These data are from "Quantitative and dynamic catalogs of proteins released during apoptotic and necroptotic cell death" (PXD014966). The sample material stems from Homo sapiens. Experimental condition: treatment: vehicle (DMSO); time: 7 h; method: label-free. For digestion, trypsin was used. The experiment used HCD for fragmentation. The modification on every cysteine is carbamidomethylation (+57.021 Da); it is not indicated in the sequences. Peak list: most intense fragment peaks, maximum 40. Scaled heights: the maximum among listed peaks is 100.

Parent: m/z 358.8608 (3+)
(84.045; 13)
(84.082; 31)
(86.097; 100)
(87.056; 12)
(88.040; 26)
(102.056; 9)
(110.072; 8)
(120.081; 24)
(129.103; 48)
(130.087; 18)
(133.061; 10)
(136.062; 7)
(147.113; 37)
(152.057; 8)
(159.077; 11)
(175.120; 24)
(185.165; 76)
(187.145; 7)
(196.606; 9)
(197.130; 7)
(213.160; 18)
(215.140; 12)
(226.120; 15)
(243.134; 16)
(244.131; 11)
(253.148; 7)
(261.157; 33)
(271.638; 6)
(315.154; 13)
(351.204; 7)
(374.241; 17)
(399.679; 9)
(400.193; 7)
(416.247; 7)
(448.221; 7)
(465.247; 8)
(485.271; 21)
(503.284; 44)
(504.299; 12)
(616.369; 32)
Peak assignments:
y1 +K: 147.11
y3 +GF: 351.20
y4 +N: 465.25
y7^2 +RPL: 416.25
b3 +DQR: 400.19
y1-H2O: 129.10
y1-NH3: 130.09
y4-NH3: 448.22
a1: 88.04
Q-NH3 immonium: 84.05
K-NH3 immonium: 84.08
L/I immonium: 86.10
N immonium: 87.06
F immonium: 120.08
Likeliest peptide: DQRPLNGFK
Confidence: 99%
Next best: none close
Formula: C47H75N15O14
Calculated mass: 1073.5618 Da
Precursor error: -1.1 ppm
Explained intensity: 44%
Backbone bonds with an ion: 5 of 8
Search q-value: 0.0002
Protein: MMS19 nucleotide excision repair protein homolog (MMS19, Q96T76)
Measured neutral mass: 1073.561 Da
Stretches of unproven order: D1-Q2, P4-L5, G7-F8